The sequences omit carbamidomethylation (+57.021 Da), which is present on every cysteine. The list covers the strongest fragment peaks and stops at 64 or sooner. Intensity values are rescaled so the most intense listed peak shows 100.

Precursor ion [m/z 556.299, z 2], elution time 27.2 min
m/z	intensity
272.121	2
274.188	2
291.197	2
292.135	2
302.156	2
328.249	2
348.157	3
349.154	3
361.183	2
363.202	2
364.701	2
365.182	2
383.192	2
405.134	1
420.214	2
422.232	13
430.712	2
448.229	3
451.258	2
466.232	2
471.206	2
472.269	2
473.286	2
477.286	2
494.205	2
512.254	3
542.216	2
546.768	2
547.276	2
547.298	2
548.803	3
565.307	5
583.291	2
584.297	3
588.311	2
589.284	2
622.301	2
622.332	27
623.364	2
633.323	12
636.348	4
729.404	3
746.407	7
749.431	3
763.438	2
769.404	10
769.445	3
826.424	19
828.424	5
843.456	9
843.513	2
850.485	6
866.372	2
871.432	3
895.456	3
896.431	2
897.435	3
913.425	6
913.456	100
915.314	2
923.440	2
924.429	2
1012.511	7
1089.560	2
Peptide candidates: {"VVSGFGYQVR": "99%"}
PTMs: none
Monoisotopic mass: 1110.5822 Da
Organism: Brucella abortus
Neutral mass: 1110.583 Da
What each peak is: 274.188 is y(2); 349.154 is internal GYQ; 448.229 is y(8)-H2O 2+; 547.298 is b(6); 565.307 is y(4); 622.332 is y(5); 769.404 is y(6); 826.424 is y(7); 895.456 is y(8)-H2O; 896.431 is y(8)-NH3; 897.435 is y(8)-NH3 iso1; 913.456 is y(8); 1012.511 is y(9)

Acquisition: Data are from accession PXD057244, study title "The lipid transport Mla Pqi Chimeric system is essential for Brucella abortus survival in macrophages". Biological source: Brucella abortus. Experimental condition: material: cell lysate; extract: Strep-tag affinity pull-down of MpcA (MagStrep XT beads). Digest: trypsin. The measurements were made on timsTOF Pro.